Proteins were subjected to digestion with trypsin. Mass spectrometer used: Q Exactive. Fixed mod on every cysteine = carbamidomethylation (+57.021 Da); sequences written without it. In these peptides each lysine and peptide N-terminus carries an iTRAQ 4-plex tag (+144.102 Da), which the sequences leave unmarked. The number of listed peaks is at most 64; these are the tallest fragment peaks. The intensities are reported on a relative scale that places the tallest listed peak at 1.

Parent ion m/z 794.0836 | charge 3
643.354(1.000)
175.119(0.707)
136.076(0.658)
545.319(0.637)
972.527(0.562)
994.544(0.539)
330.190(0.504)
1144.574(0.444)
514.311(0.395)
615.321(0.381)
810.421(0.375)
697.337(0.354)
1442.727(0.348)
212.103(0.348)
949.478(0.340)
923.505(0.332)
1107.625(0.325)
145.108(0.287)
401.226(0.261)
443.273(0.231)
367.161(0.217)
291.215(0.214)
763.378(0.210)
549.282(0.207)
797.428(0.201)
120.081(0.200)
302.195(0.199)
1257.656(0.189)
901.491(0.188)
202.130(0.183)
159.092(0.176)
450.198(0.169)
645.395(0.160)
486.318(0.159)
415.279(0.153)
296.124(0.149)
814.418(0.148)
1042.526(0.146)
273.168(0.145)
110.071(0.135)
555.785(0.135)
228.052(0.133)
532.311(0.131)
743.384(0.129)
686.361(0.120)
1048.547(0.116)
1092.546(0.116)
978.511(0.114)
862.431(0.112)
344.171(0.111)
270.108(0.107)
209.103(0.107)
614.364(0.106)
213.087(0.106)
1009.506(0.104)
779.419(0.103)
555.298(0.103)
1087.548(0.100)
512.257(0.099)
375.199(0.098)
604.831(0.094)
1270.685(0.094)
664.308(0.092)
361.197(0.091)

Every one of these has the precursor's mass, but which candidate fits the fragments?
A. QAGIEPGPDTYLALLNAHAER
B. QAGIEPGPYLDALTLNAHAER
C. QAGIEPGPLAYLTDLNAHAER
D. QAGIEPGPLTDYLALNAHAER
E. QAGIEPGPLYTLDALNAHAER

Result: A, QAGIEPGPDTYLALLNAHAER. How many b and y ions match? 15 for A, 10 for B, 10 for C, 11 for D and 11 for E.

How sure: high, 98%
Ions assigned: 110.071 Imm-H, 136.076 Imm-Y, 145.108 tag ion, 175.119 y1, 209.103 internal-AH, 213.087 internal-PD, 270.108 internal-GPD, 273.168 b1, 367.161 internal-PGPD, 375.199 y3, 401.226 b3, 486.318 a4, 512.257 y4, 514.311 b4, 643.354 b5, 697.337 y6, 779.419 b7-H2O, 797.428 b7, 810.421 y7, 923.505 y8, 994.544 y9, 1009.506 b9, 1092.546 b10-H2O, 1107.625 y10, 1270.685 y11